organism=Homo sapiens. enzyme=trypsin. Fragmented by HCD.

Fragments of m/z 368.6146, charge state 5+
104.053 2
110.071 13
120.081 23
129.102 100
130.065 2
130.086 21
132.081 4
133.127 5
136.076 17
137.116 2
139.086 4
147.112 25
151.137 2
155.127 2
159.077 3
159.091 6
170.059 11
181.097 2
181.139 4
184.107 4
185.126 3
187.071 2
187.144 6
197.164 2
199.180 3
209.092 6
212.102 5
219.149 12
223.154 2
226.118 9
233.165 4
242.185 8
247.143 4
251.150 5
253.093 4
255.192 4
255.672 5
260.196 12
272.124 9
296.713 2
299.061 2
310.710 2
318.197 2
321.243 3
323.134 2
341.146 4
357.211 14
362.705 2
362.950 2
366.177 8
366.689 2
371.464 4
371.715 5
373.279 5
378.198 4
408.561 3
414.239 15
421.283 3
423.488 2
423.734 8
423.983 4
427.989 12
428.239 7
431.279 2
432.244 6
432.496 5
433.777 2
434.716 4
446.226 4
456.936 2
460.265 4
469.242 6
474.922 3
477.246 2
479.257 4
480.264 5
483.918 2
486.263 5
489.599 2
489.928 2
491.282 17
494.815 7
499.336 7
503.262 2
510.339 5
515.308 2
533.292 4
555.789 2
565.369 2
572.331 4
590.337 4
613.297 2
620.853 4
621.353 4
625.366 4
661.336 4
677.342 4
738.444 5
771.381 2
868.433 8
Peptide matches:
  LKDNKPNYKLDHIIK (prob. 99%)
Mods: none
Formula: C84H139N23O23
Calculated mass: 1838.0414 Da
Precursor mass error: -2.6 ppm
Protein: Pescadillo homolog (PES1, O00541)
Peak identities:
147.112: y1
260.196: y2
373.279: y3
187.144: y3^2
510.339: y4
255.672: y4^2
625.366: y5
738.444: y6
433.777: y7^2
515.308: y8^2
572.331: y9^2
620.853: y10^2
414.239: y10^3
456.936: y11^3
533.292: y13^3
242.185: b2
357.211: b3
489.599: b12^3
129.102: y1-H2O
130.086: y1-NH3
366.177: internal LDH
479.257: internal LDHI
486.263: internal KDNK
503.262: internal KPNY
110.071: imm H
136.076: imm Y
621.353: y10^2+i